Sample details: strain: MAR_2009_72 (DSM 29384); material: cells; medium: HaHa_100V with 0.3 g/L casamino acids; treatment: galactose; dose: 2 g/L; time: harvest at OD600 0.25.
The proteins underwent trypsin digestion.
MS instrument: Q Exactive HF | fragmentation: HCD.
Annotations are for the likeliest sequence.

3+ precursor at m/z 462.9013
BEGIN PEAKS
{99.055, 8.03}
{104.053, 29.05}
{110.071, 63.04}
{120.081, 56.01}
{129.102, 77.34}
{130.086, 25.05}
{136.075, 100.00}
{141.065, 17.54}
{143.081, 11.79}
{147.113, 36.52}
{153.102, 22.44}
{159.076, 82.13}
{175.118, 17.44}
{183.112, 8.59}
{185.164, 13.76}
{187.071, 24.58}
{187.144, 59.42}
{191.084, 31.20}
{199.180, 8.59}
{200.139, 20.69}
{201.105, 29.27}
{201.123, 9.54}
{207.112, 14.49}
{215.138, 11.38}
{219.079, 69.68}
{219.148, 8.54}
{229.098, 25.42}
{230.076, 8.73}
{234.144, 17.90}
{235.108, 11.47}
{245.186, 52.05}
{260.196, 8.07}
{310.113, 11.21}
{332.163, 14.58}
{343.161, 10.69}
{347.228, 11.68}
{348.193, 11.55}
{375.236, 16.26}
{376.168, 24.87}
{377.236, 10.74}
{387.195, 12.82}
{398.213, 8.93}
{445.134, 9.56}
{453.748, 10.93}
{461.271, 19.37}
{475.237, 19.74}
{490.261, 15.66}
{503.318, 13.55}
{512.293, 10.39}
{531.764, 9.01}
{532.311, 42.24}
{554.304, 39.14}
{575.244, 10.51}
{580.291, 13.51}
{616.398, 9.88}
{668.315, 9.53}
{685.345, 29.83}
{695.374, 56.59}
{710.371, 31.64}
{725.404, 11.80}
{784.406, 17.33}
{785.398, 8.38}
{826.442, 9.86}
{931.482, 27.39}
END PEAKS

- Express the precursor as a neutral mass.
  Computed: 1385.682 Da. Method: (m/z − 1.00728) × 3.

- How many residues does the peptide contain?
  Number of residues: 12.

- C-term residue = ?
  Lysine, K.

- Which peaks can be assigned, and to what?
  m/z 147.113: y1 +K
m/z 260.196: y2 +L
m/z 347.228: y3 +S
m/z 461.271: y4 +N
m/z 532.311: y5 +A
m/z 695.374: y6 +Y
m/z 348.193: y6++
m/z 343.161: b3 +LDN
m/z 129.102: y1-H2O
m/z 130.086: y1-NH3
m/z 575.244: b5-H2O
m/z 201.123: a2
m/z 136.075: immonium Y

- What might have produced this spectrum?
  1. LDNYSVYANSLK | confident

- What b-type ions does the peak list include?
  b3.

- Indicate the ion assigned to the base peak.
  mz=136.075; ion=immonium Y; description=the immonium ion of tyrosine

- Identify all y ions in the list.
  y1, y2, y3, y4, y5 and y6.